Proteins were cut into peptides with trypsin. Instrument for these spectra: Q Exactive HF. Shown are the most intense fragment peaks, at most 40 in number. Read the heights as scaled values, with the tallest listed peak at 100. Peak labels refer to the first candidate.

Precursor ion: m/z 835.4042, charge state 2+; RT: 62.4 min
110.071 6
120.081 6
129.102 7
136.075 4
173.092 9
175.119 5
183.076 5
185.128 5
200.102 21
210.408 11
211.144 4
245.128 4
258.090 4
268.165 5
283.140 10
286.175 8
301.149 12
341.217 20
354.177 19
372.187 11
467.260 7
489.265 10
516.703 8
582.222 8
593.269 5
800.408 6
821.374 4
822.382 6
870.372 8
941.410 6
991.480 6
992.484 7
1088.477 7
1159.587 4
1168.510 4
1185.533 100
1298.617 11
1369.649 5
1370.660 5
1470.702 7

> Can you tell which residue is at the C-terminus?
Arginine, i.e. R.

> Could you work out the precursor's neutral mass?
1668.794 Da, obtained as 2 × (m/z − 1.00728).

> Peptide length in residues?
Residue count: 15.

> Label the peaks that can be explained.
{"y1": 175.119, "y7": 870.372, "y8": 941.410, "y9": 1088.477, "y10": 1185.533, "y10++": 593.269, "y11": 1298.617, "y12": 1369.649, "y13": 1470.702, "b2": 200.102, "b3": 301.149, "b4": 372.187, "y10-NH3": 1168.510, "b2-NH3": 183.076, "b3-H2O": 283.140, "b4-H2O": 354.177, "b5-H2O": 467.260, "internal TA": 173.092, "internal AL": 185.128, "internal LP": 211.144, "internal PF": 245.128, "internal TAL-H2O": 268.165, "internal TAL": 286.175, "imm F": 120.081, "y12 M+1": 1370.660}

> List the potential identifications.
AQTALPFAMNSEFSR
Confidence: high, 99%

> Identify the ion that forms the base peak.
Ion: y10. m/z: 1185.533. Corresponds to the last 10 residues (PFAMNSEFSR), charge 1+.